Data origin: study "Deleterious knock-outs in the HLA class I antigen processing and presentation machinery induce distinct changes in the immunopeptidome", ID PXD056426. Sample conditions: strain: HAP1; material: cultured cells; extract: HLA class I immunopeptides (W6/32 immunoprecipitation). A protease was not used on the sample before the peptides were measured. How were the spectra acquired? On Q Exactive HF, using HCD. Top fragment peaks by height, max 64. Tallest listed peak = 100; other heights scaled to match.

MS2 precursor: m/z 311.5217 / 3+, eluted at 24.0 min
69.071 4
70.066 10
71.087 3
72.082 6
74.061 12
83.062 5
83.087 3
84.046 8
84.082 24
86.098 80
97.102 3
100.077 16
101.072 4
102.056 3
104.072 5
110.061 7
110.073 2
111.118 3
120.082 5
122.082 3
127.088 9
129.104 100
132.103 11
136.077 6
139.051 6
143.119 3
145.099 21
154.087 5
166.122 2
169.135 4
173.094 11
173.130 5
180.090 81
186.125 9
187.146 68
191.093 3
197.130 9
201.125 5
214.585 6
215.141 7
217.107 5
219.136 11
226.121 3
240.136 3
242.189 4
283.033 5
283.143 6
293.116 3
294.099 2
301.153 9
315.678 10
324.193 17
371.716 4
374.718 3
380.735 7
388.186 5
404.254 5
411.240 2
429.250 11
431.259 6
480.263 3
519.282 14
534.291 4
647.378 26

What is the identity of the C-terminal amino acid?
L/I, that is, leucine or isoleucine.

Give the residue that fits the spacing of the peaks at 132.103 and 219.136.
gap=87.033; residue=serine (S); residue mass=87.032

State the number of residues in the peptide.
The peptide has 9 residues.

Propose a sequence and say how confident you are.
ATIKDGKSL - 0.99

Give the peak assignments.
y1 (132.103), y2 (219.136), y4 (404.254), y5 (519.282), y6 (647.378), y6++ (324.193), y7++ (380.735), y8++ (431.259), b2 (173.094), y2-H2O (201.125), y6-NH3++ (315.678), a2 (145.099), internal-KDG (301.153), internal-DGKS (388.186), internal-KDGK (429.250), imm. T (74.061), imm. K-NH3 (84.082), imm. L/I (86.098)

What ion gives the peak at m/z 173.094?
The identity of the m/z 173.094 peak is b2: the first 2 residues (AT), charge 1+.